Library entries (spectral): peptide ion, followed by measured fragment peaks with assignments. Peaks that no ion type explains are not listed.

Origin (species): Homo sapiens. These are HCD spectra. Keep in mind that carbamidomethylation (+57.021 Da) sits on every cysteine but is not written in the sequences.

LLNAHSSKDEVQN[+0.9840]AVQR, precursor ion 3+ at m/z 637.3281
{716.367, 10000} "y6"
{588.309, 8115} "y5"
{199.180, 6173} "a2"
{473.286, 5134} "y4"
{749.864, 4972} "y13++"
{842.405, 4576} "y15++"
{227.175, 3060} "b2"
{815.437, 2745} "y7"
{681.336, 2740} "y12++"
{175.119, 2492} "y1"
{1059.504, 2309} "y9"
{785.383, 2067} "y14++"
{699.343, 2004} "y6-NH3"
{561.941, 1804} "y15+++"
{833.896, 1724} "y15-NH3++"
{228.134, 1716} "LN internal"
{402.246, 1603} "y3"
{303.179, 1566} "y2"
{944.473, 1556} "y8"
{341.217, 1553} "b3"
{548.277, 1446} "b10++"
{631.659, 1431} "precursor-NH3+++"
{740.859, 1410} "y13-H2O++"
{159.076, 1307} "N[+0.9840]A-CO internal"
{898.948, 1258} "y16++"
{1361.669, 1244} "y12"
{1095.535, 1237} "b10"
{187.071, 1189} "N[+0.9840]A internal"
{599.634, 1054} "y16+++"
{1274.645, 1053} "y11"
{549.318, 929} "b5"
Match probability: 0.99